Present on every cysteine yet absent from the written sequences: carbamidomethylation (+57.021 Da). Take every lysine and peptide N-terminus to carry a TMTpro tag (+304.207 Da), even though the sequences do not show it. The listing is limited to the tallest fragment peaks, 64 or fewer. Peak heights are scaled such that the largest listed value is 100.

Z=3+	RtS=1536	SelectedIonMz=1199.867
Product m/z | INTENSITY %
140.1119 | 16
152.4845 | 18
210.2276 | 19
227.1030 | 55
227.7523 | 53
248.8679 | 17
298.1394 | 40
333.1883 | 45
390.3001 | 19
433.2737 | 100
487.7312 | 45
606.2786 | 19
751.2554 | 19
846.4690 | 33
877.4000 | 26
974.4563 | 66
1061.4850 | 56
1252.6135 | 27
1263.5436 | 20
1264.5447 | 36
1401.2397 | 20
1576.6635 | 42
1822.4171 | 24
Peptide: QPGSTAQYDAGAGSPEAEPTDSDSPPSSSADASR
Match confidence: highly likely
Other candidates: nothing close
Theoretical neutral mass: 3596.5947 Da
Explained intensity: 70%
Backbone bonds with an ion: 10 of 33
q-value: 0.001
From protein: Cyclin-G-associated kinase (GAK, O14976)
Residues: 757-790
Species: Homo sapiens
Precursor neutral mass: 3596.579 Da
Stretches of unproven order: P2-A6, Q7-D9, A10-E18, P19-D21, S22-D23, P26-S28, S29-D31, A32-R34
Fragment assignments: y(3) = 333.1883, y(6) = 606.2786, y(9) = 877.4000, y(10) = 974.4563, y(10) 2+ = 487.7312, y(11) = 1061.4850, y(13) = 1263.5436, y(16) = 1576.6635, b(1) = 433.2737, b(6) = 846.4690, b(9) = 1252.6135, internal PE = 227.1030, internal PEA = 298.1394

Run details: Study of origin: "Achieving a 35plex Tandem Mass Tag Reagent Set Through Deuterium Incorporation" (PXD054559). The sample originates from Homo sapiens. Recorded for this sample: material: cells. enzyme=trypsin. These are HCD spectra.